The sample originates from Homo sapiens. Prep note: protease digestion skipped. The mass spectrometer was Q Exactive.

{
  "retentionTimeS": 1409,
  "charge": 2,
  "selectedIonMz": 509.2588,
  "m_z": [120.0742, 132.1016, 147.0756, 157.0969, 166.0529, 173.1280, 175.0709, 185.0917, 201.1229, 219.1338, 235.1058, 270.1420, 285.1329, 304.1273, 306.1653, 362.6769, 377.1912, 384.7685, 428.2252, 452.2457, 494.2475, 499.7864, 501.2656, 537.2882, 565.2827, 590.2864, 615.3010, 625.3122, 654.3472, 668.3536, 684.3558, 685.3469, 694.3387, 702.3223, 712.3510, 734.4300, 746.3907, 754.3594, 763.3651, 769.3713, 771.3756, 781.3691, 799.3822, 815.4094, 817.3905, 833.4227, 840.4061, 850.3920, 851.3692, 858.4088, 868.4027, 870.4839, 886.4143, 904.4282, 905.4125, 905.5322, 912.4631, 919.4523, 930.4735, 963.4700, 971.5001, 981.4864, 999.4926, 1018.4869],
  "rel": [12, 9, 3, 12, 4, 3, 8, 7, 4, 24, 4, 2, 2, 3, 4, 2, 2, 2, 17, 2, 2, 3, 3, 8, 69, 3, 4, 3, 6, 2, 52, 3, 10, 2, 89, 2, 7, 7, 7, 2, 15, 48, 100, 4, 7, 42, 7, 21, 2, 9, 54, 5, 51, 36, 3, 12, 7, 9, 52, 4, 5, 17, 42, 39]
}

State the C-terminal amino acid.
The residue is leucine or isoleucine (L/I).

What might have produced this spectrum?
1) SPSRHFSSL | 99%

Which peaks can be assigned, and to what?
[(132.1016, "y1 +L"), (219.1338, "y2 +S"), (306.1653, "y3 +S"), (590.2864, "y5 +HF"), (746.3907, "y6 +R"), (833.4227, "y7 +S"), (930.4735, "y8 +P"), (185.0917, "b2 +SP"), (428.2252, "b4 +SR"), (565.2827, "b5 +H"), (712.3510, "b6 +F"), (799.3822, "b7 +S"), (886.4143, "b8 +S"), (201.1229, "y2-H2O"), (815.4094, "y7-H2O"), (912.4631, "y8-H2O"), (694.3387, "b6-H2O"), (781.3691, "b7-H2O"), (868.4027, "b8-H2O"), (157.0969, "a2"), (537.2882, "a5"), (684.3558, "a6"), (147.0756, "internal SS-CO"), (175.0709, "internal SS"), (235.1058, "internal FS"), (285.1329, "internal HF")]

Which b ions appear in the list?
b2, b4, b5, b6, b7 and b8.

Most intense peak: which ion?
m/z 799.3822 is b7: the first 7 residues (SPSRHFS), charge 1+.

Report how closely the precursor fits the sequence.
From the calculated m/z, 509.2592, an error of -0.9 ppm follows.

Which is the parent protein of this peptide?
DNA polymerase theta (POLQ, O75417), residues 176 to 184.